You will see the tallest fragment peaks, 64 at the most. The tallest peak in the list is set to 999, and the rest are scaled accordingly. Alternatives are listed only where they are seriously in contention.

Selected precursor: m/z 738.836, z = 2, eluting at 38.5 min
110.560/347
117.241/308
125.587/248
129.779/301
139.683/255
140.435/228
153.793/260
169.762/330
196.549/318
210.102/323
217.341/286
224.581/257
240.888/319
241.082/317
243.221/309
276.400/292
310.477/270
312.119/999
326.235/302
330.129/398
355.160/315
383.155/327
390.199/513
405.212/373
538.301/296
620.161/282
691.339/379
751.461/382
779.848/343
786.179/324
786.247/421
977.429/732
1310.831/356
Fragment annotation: 241.082 = b2-18 | 312.119 = b3-18 | 330.129 = b3 | 383.155 = b4-18 | 390.199 = y4 | 691.339 = y7 | 977.429 = y10
Assignment: EEAAVNGDVMAGEGK
Probability correct: 90%
Other possibilities: none
Molecular formula: C59H97N17O25S
Monoisotopic mass: 1475.6562 Da
Explained intensity: 31%
Bond coverage: 4 of 14
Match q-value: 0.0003
Source protein: Glutamine--tRNA ligase (QARS1, A0A671WX03)
Measured neutral mass: 1475.657 Da

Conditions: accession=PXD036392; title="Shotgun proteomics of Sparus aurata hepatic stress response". This one is from Sparus aurata. The peptides result from digestion with trypsin. MS/MS acquired on Q Exactive.